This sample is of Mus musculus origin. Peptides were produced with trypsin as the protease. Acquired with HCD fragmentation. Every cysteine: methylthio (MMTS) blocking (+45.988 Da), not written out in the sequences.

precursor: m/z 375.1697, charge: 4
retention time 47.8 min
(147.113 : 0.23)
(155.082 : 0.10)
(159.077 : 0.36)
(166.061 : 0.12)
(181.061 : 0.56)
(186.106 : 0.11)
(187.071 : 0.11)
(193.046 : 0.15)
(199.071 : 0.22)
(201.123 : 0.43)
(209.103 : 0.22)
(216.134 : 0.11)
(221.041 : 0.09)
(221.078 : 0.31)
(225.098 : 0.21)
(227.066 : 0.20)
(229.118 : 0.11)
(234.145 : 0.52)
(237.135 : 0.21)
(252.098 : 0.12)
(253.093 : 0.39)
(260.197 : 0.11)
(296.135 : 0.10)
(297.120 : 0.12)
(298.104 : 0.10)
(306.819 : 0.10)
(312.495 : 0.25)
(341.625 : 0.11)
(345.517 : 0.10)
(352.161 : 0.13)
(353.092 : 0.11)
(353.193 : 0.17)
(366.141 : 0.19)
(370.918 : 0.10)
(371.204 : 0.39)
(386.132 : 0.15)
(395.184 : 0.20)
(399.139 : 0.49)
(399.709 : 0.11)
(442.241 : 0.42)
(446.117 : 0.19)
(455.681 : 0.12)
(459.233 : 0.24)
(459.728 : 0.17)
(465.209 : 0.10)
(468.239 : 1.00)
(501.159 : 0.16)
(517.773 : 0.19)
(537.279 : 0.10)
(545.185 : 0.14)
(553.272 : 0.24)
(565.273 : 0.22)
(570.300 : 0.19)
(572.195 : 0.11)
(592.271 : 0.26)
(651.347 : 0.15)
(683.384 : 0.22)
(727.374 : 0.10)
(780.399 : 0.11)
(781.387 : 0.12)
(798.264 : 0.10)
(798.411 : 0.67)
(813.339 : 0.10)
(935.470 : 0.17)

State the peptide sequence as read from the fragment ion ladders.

A neutral mass of 1496.650 Da follows from the precursor at m/z 375.1697 with charge 4+.

The y series is read from the C-terminus and starts from water plus a proton (19.018):
y1 147.113: +128.095 = K
y2 234.145: +87.032 = S
y3 371.204: +137.059 = H
y4 442.241: +71.037 = A
y5 570.300: +128.059 = Q
y6 683.384: +113.084 = L/I
y7 798.411: +115.027 = D
y8 935.470: +137.059 = H
From the last y ion up to MH+: 562.19 = residues left unassigned

These singly charged ions give only part of the sequence: [562.19 Da]HDLQAHSK. L = Leu or Ile.

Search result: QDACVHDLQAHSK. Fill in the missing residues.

QDAC[Methylthio]V weighs 562.188, for the gap of 562.19.
Peptide mass: 1496.650 Da (calculated).

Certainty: confident
Peak labels:
147.113 → y1
159.077 → internal-DA-CO
186.106 → y3++
187.071 → internal-DA
193.046 → internal-AC-CO
201.123 → internal-DL-CO
209.103 → internal-AH
216.134 → y2-H2O
221.041 → internal-AC
225.098 → internal-HS
227.066 → b2-NH3
229.118 → internal-DL
234.145 → y2
237.135 → internal-VH
253.093 → internal-HD
296.135 → internal-AHS
297.120 → b3-H2O
298.104 → b3-NH3
312.495 → y8+++
341.625 → b6-H2O++
345.517 → y9+++
352.161 → internal-VHD
353.193 → y3-H2O
370.918 → prec-NH3++++
371.204 → y3
386.132 → internal-CVH
395.184 → y10+++
399.139 → b7-H2O++
399.709 → y7++
442.241 → y4
446.117 → b4-H2O
455.681 → b8-H2O++
459.233 → y8-H2O++
459.728 → y8-NH3++
468.239 → y8++
501.159 → internal-CVHD
517.773 → y9++
545.185 → b5-H2O
553.272 → y5-NH3
570.300 → y5
592.271 → y10++
683.384 → y6
780.399 → y7-H2O
781.387 → y7-NH3
798.411 → y7
935.470 → y8